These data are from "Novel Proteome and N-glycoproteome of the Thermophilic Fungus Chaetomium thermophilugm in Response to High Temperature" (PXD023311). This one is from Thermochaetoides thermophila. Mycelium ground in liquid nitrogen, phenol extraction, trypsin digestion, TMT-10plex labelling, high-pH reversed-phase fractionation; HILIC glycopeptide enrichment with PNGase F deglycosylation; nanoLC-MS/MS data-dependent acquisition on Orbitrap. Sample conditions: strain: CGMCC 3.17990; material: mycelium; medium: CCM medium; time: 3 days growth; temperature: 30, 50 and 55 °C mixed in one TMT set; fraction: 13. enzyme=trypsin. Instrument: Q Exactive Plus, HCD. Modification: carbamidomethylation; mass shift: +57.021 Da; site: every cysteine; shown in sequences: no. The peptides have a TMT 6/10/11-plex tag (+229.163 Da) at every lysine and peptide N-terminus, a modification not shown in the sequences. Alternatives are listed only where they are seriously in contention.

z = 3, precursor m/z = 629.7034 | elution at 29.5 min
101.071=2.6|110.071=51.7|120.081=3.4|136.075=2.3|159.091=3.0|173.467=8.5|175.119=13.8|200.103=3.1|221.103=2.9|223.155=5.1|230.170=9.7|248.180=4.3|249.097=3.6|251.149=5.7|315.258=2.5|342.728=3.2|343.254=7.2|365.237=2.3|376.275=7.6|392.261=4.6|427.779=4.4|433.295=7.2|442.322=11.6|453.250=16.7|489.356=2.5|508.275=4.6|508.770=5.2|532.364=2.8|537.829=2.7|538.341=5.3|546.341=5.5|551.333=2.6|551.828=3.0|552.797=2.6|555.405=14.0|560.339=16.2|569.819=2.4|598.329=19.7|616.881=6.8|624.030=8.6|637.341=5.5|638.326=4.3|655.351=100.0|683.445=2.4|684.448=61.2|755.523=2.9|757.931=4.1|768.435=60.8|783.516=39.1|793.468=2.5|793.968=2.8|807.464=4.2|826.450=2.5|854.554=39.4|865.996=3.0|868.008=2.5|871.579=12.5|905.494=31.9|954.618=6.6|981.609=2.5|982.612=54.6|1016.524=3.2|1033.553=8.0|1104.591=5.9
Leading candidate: LVLEVAQHLGE[-18.0106]NVVR
Reliability: fairly high
Modified residues: dehydration on E11; Chemical formula: C82[13C]4H144N23[15N]O23; Theoretical neutral mass: 1886.0941 Da; Explained intensity: 86%; Backbone bonds with an ion: 13 of 14; Observed mass: 1886.088 Da; Order taken from the database: E11-N12
Fragment ions: Imm-Q = 101.071, Imm-H = 110.071, y1 = 175.119, internal-AQ = 200.103, internal-HL-28 = 223.155, tag ion = 230.170, internal-HL = 251.149, a1 = 315.258, b1 = 343.254, b2 = 442.322, y8^2 = 453.250, y9-18^2 = 508.275, y9-17^2 = 508.770, b8-18^2 = 551.333, b8-17^2 = 551.828, y10^2 = 552.797, b3 = 555.405, b8^2 = 560.339, y5 = 598.329, b9^2 = 616.881, prec-17^3 = 624.030, y6-18 = 637.341, y6-17 = 638.326, y6 = 655.351, b4 = 684.448, a5 = 755.523, b12^2 = 757.931, y7 = 768.435, b5 = 783.516, b13^2 = 807.464, b6 = 854.554, y8 = 905.494, a7 = 954.618, b7 = 982.612, y9-17 = 1016.524, y9 = 1033.553, y10 = 1104.591